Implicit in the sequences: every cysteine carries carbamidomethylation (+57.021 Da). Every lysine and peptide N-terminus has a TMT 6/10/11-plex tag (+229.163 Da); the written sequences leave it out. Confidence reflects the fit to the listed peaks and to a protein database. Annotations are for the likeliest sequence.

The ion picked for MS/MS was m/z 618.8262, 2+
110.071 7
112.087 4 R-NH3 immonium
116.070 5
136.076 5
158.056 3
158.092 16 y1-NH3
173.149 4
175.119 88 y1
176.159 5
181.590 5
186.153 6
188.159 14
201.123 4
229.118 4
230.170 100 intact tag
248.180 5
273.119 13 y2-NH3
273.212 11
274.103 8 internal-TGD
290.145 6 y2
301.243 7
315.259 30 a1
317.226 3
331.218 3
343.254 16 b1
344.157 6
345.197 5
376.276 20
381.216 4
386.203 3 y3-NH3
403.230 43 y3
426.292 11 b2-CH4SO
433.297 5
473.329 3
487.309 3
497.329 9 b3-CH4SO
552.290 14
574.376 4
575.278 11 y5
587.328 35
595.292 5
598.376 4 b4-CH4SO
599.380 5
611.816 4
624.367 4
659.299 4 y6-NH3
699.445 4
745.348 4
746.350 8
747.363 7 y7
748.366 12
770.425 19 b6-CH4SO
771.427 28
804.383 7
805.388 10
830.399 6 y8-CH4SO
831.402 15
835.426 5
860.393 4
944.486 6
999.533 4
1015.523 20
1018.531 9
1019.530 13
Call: LM(ox)ATGDLDR
Match confidence: 0.99
Formula: C48[13C]4H90N13[15N]O18S; Monoisotopic mass: 1235.6383 Da; Error: -0.3 ppm

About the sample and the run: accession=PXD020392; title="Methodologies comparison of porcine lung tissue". The sample comes from Sus scrofa domesticus. The sample: material: lung tissue; tmt mix: control and hydrogen sulfide inhalation lung samples; fraction: fraction 4. The digestion used trypsin. The measurements used Orbitrap Fusion Lumos as the mass spectrometer and HCD for fragmentation.